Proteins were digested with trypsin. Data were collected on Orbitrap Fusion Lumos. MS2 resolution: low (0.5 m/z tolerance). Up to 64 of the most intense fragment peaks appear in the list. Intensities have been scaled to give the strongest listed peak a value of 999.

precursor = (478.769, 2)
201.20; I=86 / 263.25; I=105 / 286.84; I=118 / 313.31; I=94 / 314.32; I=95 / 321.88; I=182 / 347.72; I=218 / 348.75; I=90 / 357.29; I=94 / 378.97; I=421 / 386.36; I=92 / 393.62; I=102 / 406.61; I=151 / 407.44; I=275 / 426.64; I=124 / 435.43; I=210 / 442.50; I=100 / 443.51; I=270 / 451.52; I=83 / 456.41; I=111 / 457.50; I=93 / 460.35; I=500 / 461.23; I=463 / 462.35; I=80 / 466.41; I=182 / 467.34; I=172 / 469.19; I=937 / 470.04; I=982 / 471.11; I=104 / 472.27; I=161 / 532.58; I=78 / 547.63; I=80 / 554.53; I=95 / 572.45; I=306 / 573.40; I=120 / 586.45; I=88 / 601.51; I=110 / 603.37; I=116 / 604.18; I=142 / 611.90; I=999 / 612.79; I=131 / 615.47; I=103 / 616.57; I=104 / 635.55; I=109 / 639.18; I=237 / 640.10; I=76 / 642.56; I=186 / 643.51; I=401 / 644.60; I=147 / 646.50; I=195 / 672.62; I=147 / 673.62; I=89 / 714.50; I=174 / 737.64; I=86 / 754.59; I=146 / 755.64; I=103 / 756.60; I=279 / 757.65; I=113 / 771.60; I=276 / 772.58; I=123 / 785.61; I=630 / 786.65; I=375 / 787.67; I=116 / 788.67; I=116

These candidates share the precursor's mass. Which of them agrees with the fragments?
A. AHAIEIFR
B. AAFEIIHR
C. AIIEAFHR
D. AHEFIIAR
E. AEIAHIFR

Option E.

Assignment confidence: 98%
Explained peaks: 470.04 [precursor-H2O(2+)]; 378.97 [y6(2+)]; 643.51 [y5]; 572.45 [y4]; 756.60 [y6]; 443.51 [y7(2+)]; 435.43 [y3]; 644.60 [y5 M+1]; 573.40 [y4 M+1]; 286.84 [y4(2+)]; 757.65 [y6 M+1]; 635.55 [b6]; 314.32 [b3]; 201.20 [b2]